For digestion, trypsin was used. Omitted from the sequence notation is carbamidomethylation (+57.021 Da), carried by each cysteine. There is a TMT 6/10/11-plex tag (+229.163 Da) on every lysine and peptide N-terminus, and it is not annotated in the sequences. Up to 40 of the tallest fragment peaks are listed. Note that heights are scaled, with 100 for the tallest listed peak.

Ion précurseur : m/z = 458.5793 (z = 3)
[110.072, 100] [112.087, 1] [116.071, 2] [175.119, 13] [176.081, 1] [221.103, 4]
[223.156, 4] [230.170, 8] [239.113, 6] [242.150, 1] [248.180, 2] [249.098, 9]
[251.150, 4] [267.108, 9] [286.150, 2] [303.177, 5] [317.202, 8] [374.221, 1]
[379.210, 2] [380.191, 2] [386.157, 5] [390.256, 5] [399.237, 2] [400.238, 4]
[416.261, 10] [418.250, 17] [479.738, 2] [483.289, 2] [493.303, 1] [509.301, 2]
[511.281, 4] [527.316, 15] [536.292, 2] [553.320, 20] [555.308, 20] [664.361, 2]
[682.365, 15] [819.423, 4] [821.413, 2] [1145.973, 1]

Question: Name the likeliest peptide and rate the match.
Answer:
#1 STHHEHLQR (99%)

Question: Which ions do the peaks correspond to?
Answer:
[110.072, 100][immonium H] [112.087, 1][immonium R-NH3] [116.071, 2][none] [175.119, 13][y1] [176.081, 1][none] [221.103, 4][internal-TH-H2O]
[223.156, 4][internal-HL-CO] [230.170, 8][cleaved tag] [239.113, 6][internal-TH] [242.150, 1][internal-LQ] [248.180, 2][none] [249.098, 9][internal-HE-H2O]
[251.150, 4][internal-HL] [267.108, 9][internal-HE] [286.150, 2][y2-NH3] [303.177, 5][y2] [317.202, 8][b1] [374.221, 1][none]
[379.210, 2][internal-HLQ] [380.191, 2][internal-EHL] [386.157, 5][none] [390.256, 5][a2] [399.237, 2][y3-NH3] [400.238, 4][b2-H2O]
[416.261, 10][y3] [418.250, 17][b2] [479.738, 2][b6++] [483.289, 2][none] [493.303, 1][none] [509.301, 2][none]
[511.281, 4][none] [527.316, 15][a3] [536.292, 2][y4-NH3] [553.320, 20][y4] [555.308, 20][b3] [664.361, 2][none]
[682.365, 15][y5] [819.423, 4][y6] [821.413, 2][b5] [1145.973, 1][none]

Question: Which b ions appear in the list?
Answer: b1, b2, b3, b5 and b6.

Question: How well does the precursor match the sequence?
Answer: Taking 458.5794 as the calculated m/z, the error equals -0.2 ppm.

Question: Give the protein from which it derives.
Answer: Mitogen-activated protein kinase kinase kinase 4 (MAP3K4, Q9Y6R4), residues 338 to 346.

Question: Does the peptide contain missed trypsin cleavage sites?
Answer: No missed sites.